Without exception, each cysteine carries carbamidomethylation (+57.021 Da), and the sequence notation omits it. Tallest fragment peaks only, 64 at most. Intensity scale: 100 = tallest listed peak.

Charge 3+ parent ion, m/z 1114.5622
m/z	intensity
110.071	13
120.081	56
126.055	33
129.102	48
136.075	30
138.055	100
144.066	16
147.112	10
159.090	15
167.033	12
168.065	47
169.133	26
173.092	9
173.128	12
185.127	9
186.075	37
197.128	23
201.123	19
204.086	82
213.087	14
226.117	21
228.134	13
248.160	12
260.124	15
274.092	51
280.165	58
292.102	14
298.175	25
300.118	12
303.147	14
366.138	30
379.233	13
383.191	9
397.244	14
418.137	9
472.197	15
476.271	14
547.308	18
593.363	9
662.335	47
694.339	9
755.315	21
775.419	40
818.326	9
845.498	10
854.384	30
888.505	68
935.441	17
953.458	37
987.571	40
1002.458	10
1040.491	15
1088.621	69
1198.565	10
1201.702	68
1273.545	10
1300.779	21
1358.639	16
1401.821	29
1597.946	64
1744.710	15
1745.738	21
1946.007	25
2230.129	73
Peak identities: 147.11 = y1, 248.16 = y2, 476.27 = y4, 547.31 = y5, 662.34 = y6, 775.42 = y7, 888.51 = y8, 987.57 = y9, 1088.62 = y10, 1201.70 = y11, 1300.78 = y12, 1401.82 = y13, 1597.95 = y15, 173.09 = b2, 260.12 = b3, 755.32 = b8, 854.38 = b9, 953.46 = b10, 1040.49 = b11, 1198.57 = b13, 129.10 = y1-H2O, 935.44 = b10-H2O, 280.17 = int(PVT-H2O), 298.18 = int(PVT), 300.12 = int(SPD), 383.19 = int(PGEV), 397.24 = int(PVTV), 418.14 = int(CAAD)
Peptide call: TASPDPGEVVSSACAADEPVTVLTVILDADLTK (near certain)
Theoretical neutral mass: 3340.6596 Da; Share of listed intensity explained: 47%; Backbone bonds with an ion: 20 of 32; Protein: Dystroglycan 1 (DAG1, Q14118); Position in protein: 169-201; Organism: Homo sapiens; Precursor neutral mass: 3340.665 Da

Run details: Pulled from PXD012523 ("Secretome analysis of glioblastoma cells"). The sample analysed here came from Homo sapiens. Sample details: strain: LN308 glioblastoma cell line; material: conditioned medium (secretome); medium: serum-free DMEM; extract: ethanol-precipitated proteins, tryptic digest. Cleavage enzyme: trypsin. Spectra were acquired on Q Exactive.